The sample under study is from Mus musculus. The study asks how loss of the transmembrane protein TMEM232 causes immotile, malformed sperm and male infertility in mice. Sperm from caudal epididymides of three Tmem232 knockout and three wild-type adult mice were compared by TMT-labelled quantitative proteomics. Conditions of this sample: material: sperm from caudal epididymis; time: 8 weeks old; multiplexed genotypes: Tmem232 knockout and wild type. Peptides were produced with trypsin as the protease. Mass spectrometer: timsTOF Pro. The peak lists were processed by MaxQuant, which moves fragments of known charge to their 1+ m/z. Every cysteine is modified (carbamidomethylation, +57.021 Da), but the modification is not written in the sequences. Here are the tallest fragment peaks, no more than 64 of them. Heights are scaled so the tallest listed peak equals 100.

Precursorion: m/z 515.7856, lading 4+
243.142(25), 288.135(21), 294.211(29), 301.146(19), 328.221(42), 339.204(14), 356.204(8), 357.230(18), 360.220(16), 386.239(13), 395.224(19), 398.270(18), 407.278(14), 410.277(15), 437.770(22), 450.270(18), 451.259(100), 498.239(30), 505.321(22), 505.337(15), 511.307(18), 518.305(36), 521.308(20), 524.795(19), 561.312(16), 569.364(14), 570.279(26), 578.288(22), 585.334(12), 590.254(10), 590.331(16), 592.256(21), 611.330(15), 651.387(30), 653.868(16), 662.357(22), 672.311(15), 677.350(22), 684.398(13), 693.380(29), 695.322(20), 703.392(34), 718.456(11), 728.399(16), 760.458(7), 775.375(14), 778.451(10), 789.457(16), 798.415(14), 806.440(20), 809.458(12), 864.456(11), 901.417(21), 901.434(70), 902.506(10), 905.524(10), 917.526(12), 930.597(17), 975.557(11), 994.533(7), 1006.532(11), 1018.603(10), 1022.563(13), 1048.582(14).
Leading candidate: NLKPPTHLFLTNYNLFK
Probability: 0.90
Modifications: none; Molecular formula: C99H150N24O24; Backbone bonds with an ion: 5 of 16; Protein's organism: Mus musculus; Residues whose order the peaks leave open: N1-T6, H7-L8, L10-T11, N12-Y13, N14-K17
Peak assignments: 339.204 (b3-NH3), 451.259 (b8^2), 521.308 (y4), 524.795 (b9^2), 651.387 (b6), 798.415 (y6), 994.533 (y8-H2O), 1048.582 (b9)